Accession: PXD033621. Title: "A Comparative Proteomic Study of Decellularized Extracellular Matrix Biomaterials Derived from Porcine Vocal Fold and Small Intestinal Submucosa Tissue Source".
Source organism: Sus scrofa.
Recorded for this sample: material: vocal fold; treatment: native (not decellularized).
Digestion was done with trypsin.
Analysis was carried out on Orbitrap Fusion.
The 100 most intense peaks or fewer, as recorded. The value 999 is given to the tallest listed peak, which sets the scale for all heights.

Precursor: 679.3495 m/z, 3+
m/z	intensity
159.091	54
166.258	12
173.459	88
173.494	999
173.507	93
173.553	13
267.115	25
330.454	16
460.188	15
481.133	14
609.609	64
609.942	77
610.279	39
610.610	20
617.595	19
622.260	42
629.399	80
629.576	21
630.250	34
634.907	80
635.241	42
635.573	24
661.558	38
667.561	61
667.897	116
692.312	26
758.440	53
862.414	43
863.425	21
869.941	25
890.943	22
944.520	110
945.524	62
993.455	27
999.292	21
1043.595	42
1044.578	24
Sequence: YMGSGPVVAMVWEGLNVVK, probability 90%
Precursor error: -0.2 ppm; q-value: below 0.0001; Observed mass: 2035.027 Da; Residues the ladder does not order: Y1-V7, V8-A9, G14-K19
Peak annotations:
y8: 944.520
y6: 629.399
y8+i: 945.524
imm. W: 159.091
y7: 758.440
b9: 862.414
y9: 1043.595
b10: 993.455
b7: 692.312
a2: 267.115
b9+i: 863.425